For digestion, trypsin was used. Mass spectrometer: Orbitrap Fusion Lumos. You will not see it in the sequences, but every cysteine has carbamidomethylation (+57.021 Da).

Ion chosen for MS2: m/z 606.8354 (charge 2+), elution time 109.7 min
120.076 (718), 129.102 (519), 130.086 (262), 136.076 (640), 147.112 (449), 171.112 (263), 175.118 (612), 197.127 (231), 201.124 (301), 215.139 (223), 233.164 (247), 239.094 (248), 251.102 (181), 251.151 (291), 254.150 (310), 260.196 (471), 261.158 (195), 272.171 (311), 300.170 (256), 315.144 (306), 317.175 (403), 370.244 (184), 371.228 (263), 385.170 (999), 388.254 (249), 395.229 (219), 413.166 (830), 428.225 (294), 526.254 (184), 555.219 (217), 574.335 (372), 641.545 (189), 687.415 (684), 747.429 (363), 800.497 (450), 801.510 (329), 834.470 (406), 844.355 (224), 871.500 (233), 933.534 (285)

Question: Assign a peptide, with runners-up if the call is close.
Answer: {"(pyro)-QSDVLLWQLK": "99%"}

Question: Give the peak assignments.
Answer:
147.112  y1+
260.196  y2+
388.254  y3+
574.335  y4+
687.415  y5+
800.497  y6+
413.166  b4+
526.254  b5+
129.102  y1-H2O+
130.086  y1-NH3+
370.244  y3-H2O+
371.228  y3-NH3+
385.170  a4+
428.225  int(LWQ)

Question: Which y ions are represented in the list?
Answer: y1, y2, y3, y4, y5 and y6.

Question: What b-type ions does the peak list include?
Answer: b4 and b5.